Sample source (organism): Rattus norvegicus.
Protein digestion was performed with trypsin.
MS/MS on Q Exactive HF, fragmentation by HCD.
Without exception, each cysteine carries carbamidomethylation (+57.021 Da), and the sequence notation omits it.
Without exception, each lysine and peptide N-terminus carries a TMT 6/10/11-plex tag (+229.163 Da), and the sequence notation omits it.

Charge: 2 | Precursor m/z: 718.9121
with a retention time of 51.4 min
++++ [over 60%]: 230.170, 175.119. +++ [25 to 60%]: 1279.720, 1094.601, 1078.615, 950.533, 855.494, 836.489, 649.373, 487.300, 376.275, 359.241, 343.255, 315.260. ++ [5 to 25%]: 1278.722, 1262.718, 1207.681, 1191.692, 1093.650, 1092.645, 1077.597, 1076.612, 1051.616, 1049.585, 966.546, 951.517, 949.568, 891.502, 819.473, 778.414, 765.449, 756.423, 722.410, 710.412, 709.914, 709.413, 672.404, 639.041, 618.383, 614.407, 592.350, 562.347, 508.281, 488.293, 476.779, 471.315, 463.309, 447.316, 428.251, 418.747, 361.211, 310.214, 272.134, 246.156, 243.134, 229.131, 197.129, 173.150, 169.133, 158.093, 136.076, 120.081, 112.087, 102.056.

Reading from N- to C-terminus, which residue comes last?
The residue is arginine (R).

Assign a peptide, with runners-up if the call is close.
#1 MFTLLDVVNR - 0.99

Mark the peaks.
imm(R-NH3) (112.087) | imm(F) (120.081) | y1-NH3 (158.093) | y1 (175.119) | intact tag (230.170) | y2-NH3 (272.134) | b1 (361.211) | y4 (487.300) | b2 (508.281) | b4 (722.410) | b7 (1049.585) | y9 (1076.612)
Likely co-fragmented peptide: IQFFAIEIAR/2 at m/z 718.93, with y2 (246.156) | y3 (359.241) | b2 (471.315) | b3 (618.383) | y6 (672.404) | b4 (765.449) | y7 (819.473) | b5 (836.489) | b6 (949.568) | y8 (966.546) | b7 (1078.615) | y9 (1094.601) | b8 (1191.692)